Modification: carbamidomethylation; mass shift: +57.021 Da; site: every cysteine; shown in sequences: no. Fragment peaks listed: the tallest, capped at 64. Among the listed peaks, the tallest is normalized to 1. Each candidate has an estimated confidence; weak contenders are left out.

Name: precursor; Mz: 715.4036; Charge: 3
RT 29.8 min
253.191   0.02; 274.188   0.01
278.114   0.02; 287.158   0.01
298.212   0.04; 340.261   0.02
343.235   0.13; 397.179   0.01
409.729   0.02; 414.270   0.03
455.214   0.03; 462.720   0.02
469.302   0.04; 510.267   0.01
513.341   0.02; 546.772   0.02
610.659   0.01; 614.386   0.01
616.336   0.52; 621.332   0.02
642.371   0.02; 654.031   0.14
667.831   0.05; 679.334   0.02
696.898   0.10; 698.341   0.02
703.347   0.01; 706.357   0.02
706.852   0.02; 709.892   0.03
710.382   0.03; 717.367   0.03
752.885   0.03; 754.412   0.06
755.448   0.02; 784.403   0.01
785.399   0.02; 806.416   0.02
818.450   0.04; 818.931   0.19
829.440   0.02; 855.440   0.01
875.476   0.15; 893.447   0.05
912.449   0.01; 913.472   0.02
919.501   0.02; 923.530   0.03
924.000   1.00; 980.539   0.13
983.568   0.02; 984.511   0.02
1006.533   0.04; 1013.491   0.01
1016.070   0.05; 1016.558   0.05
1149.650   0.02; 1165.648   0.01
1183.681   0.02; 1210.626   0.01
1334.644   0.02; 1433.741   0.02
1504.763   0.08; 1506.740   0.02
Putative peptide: LALPLEDSRPEPALEVAPVK
Confidence: very strong
PTMs: none | Chemical formula: C97H162N24O30 | Calculated mass: 2143.1889 Da | Explained intensity: 70% | Bonds covered: 11 of 19 | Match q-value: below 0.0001
Fragment annotation:
- 298.212: b3
- 343.235: y3
- 414.270: y4
- 455.214: internal PLED
- 513.341: y5
- 616.336: y17+++
- 654.031: y18+++
- 696.898: y13++
- 754.412: y14++
- 818.931: y15++
- 875.476: y16++
- 924.000: y17++
- 980.539: y18++
- 1016.070: y19++
- 1149.650: y11

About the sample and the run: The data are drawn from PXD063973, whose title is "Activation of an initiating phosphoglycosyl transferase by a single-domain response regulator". Source species: Myxococcus xanthus DK 1622. The proteins had been digested by trypsin. Setup: Orbitrap Exploris 480, HCD.